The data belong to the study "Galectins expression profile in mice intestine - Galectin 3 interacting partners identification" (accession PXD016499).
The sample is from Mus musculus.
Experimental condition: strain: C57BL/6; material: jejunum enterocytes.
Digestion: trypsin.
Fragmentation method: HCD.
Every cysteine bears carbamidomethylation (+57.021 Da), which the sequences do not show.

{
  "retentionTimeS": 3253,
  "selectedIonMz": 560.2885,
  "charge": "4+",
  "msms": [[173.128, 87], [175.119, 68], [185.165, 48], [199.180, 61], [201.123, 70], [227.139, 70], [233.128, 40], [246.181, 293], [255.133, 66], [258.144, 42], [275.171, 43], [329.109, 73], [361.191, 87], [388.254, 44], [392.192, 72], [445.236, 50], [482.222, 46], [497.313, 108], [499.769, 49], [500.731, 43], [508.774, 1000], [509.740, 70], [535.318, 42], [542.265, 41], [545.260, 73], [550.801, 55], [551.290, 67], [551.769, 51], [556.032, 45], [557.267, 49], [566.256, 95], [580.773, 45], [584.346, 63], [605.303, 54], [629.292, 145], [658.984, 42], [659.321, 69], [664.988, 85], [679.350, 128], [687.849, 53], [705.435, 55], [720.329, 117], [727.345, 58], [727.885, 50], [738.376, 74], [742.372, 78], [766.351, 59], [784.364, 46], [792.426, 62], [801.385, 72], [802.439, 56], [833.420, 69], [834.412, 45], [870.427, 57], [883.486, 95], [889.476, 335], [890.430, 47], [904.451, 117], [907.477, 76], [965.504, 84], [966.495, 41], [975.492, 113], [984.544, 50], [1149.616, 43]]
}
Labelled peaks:
y2: 246.181
y7: 802.439
y8: 965.504
y10: 1149.616
y13²⁺: 727.885
b2: 255.133
b3: 392.192
b7: 784.364
b9²⁺: 509.740
b10²⁺: 545.260
b11²⁺: 580.773
b15³⁺: 542.265
b18³⁺: 664.988
b7-H2O: 766.351
b9-H2O²⁺: 500.731
a2: 227.139
parent-NH3⁴⁺: 556.032
ID: [Delta:H(2)C(2)]-IDHTGFSPHAAIYSTRPDVK - likely, 75%